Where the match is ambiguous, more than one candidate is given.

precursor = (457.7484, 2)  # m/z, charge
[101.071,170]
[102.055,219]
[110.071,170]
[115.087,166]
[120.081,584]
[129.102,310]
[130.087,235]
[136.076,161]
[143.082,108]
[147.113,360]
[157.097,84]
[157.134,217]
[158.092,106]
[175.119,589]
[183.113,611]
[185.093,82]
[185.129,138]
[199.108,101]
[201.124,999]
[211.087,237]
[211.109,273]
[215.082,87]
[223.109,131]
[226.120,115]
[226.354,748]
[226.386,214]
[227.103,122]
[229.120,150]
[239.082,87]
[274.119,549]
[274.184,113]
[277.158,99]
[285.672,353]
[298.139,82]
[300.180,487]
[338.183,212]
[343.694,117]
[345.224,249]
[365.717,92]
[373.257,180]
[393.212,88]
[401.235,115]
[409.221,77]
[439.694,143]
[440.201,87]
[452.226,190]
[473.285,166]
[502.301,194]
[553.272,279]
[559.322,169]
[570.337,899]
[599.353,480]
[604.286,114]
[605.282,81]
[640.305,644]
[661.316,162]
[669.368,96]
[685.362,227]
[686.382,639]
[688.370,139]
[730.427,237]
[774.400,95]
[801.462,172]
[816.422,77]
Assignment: EVSPEVVR, 90%
Share of listed intensity explained: 30%
Bonds covered: 6 of 7
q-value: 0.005
Organism: Homo sapiens
Precursor neutral mass: 913.482 Da
Stretches of unproven order: E1-V2
Fragment annotation: {"102.055": "a1", "158.092": "y1-NH3", "175.119": "y1", "201.124": "a2", "211.109": "b2-H2O", "229.120": "b2", "274.184": "y2", "298.139": "b3-H2O", "300.180": "y5++", "343.694": "y6++", "373.257": "y3", "502.301": "y4", "599.353": "y5", "669.368": "y6-NH3", "686.382": "y6"}

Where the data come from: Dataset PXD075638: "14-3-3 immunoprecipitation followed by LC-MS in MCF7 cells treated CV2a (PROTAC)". The sample is from Homo sapiens. Recorded for this sample: strain: MCF7; material: cells; extract: pan-14-3-3 immunoprecipitation. The peptides result from digestion with trypsin. Acquired on Orbitrap Exploris 480 with HCD.